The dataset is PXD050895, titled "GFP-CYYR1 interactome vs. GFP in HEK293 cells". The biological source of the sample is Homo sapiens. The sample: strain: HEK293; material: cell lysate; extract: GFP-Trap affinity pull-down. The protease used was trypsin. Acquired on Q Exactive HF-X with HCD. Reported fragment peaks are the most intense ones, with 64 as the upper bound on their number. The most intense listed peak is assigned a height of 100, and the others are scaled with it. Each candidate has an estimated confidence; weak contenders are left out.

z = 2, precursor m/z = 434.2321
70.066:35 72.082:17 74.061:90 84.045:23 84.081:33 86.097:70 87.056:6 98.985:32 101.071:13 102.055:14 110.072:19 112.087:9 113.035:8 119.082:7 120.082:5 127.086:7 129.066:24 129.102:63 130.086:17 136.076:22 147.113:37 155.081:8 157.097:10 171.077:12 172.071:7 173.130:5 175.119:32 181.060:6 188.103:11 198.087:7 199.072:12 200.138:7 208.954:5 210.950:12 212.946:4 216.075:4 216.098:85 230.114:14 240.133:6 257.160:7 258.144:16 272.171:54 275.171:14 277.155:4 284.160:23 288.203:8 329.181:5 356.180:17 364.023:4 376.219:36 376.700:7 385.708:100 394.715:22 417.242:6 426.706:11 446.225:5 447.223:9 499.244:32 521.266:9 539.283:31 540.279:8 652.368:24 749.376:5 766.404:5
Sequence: TNIYTQK
Confidence in the match: near certain, 99%
Modifications: none; Elemental formula: C38H62N10O13; Calculated mass: 866.4498 Da; Precursor error: -0.2 ppm; Backbone bonds with an ion: 6 of 6; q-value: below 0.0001; Organism: Homo sapiens; Stretches of unproven order: none
Peak assignments: a1 74.061, Imm-Q-17 84.045, Imm-K-17 84.081, Imm-L/I 86.097, Imm-N 87.056, Imm-Q 101.071, y1-18 129.102, y1-17 130.086, Imm-Y 136.076, y1 147.113, a2 188.103, b2-18 198.087, b2-17 199.072, b2 216.098, y2-18 257.160, y2-17 258.144, y2 275.171, b3 329.181, y3 376.219, y4-18 521.266, y4 539.283, y5 652.368, y6-17 749.376, y6 766.404